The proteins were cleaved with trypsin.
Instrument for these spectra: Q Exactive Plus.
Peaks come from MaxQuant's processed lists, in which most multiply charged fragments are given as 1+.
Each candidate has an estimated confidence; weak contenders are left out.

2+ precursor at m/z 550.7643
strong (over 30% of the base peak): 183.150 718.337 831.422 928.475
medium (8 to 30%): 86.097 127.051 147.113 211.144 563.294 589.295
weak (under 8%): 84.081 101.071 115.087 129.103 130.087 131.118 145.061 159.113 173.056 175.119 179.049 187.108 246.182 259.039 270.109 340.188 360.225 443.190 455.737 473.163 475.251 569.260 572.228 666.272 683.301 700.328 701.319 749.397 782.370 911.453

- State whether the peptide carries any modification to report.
  No modifications to list.

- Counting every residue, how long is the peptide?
  10 amino acid residues.

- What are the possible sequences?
  GDPLENDNVK (99%)

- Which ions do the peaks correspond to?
  147.113 y1, 246.182 y2, 360.225 y3, 475.251 y4, 589.295 y5, 718.337 y6, 831.422 y7, 928.475 y8, 173.056 b2, 270.109 b3, 129.103 y1-H2O, 130.087 y1-NH3, 700.328 y6-H2O, 701.319 y6-NH3, 911.453 y8-NH3, 455.737 y8-H2O²⁺, 145.061 a2, 183.150 int(PL-CO), 211.144 int(PL), 340.188 int(PLE), 443.190 int(NDNV), 473.163 int(ENDN), 569.260 int(PLEND), 683.301 int(PLENDN), 84.081 immonium K-NH3, 86.097 immonium L/I

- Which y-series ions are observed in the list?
  y1, y2, y3, y4, y5, y6, y7 and y8.

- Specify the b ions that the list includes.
  b2 and b3.

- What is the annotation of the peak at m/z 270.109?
  m/z 270.109 = b3; the first 3 residues (GDP), charge 1+.